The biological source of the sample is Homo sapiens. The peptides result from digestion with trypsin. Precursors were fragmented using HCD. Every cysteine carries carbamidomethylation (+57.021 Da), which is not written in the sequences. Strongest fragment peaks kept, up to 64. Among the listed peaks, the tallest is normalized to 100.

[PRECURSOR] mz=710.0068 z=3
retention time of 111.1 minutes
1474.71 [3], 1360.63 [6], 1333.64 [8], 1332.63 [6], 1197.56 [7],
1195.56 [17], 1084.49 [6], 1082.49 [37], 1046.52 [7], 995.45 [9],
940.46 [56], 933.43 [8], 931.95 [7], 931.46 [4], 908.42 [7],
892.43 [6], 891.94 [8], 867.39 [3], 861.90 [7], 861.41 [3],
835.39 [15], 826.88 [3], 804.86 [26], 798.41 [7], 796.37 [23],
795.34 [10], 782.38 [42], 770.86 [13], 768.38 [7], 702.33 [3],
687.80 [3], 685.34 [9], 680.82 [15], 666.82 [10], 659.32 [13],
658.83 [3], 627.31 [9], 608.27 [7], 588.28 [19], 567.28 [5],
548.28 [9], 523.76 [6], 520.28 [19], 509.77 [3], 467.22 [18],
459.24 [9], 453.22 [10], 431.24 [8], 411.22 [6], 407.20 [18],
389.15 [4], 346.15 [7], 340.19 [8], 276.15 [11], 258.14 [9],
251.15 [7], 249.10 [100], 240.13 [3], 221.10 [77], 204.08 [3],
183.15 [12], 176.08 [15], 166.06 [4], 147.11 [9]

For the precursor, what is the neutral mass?
Using (m/z − 1.00728) × 3, the mass is 2126.999 Da.

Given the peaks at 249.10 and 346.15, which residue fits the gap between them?
A difference of 97.05 is observed; it matches proline (P), residue mass 97.05.

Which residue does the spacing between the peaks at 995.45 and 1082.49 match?
Here the gap is 87.04, a match for serine (S) with its residue mass of 87.03.

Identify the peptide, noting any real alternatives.
[-17.0265]-QHPIEAHHLSSICDIMEK 0.99

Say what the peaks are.
147.11 = y1; 221.10 = a2; 249.10 = b2; 251.15 = int HL; 258.14 = y2-H2O; 276.15 = y2; 340.19 = int PIE; 346.15 = b3; 389.15 = int ICD; 407.20 = y3; 411.22 = int PIEA; 431.24 = a4; 459.24 = b4; 467.22 = b8++; 520.28 = y4; 523.76 = b9++; 548.28 = int PIEAH; 567.28 = b10++; 588.28 = b5; 627.31 = y16+++; 659.32 = b6; 666.82 = y11++; 685.34 = int PIEAHH; 768.38 = a7; 770.86 = y13++; 795.34 = y6; 796.37 = b7; 804.86 = b14++; 826.88 = y14-NH3++; 835.39 = y14++; 861.41 = b15++; 891.94 = y15++; 908.42 = y7; 931.46 = y16-H2O++; 931.95 = y16-NH3++; 933.43 = b8; 940.46 = y16++; 995.45 = y8; 1046.52 = b9; 1082.49 = y9; 1195.56 = y10; 1332.63 = y11; 1333.64 = y11 M+1